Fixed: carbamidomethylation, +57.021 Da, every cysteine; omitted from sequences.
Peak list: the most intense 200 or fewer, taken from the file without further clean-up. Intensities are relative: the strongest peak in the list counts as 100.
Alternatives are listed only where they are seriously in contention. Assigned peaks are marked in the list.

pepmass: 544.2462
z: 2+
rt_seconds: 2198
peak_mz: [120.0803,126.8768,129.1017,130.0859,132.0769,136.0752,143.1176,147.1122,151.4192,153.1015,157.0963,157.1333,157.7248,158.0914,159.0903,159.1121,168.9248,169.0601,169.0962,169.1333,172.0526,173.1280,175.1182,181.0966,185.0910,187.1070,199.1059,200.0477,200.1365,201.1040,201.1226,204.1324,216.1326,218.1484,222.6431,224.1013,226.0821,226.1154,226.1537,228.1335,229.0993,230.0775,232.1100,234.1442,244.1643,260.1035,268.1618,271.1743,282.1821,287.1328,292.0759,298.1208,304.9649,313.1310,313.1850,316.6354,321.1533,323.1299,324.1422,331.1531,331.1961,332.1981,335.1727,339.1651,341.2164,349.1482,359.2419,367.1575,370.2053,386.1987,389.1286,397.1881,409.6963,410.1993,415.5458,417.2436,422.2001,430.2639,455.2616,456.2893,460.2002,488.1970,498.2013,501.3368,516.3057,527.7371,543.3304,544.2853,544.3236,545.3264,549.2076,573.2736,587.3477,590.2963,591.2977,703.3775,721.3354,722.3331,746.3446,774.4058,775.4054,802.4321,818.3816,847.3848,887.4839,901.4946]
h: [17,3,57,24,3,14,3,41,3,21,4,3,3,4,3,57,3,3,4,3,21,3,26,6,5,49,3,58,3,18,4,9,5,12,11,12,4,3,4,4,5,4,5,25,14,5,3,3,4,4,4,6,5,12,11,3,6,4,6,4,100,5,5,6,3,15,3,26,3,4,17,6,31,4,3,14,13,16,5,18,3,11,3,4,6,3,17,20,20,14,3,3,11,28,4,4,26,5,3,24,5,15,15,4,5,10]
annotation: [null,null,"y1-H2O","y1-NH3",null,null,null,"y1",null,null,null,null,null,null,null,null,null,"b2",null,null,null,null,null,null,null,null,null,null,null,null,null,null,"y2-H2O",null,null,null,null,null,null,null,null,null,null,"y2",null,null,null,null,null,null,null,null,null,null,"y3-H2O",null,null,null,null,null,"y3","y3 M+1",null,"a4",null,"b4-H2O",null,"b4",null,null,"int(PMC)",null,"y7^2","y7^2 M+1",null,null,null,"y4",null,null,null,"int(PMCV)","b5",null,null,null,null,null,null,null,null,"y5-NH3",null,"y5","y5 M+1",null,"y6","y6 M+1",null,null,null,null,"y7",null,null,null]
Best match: [Gln->pyro-Glu]-QGTPMCVPSK [secure]
Mods: cyclisation to pyroglutamate on the N-terminus
Theoretical neutral mass: 1086.4838 Da
Error: -5.5 ppm
Taxon: Mus musculus

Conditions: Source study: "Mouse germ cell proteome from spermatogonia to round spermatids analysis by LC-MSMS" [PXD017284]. Taxon: Mus musculus. Conditions of this sample: material: male germ cells; fraction: fraction 3. Cleaved with trypsin. The peptide ions were fragmented by HCD; the mass spectrometer was Q Exactive HF.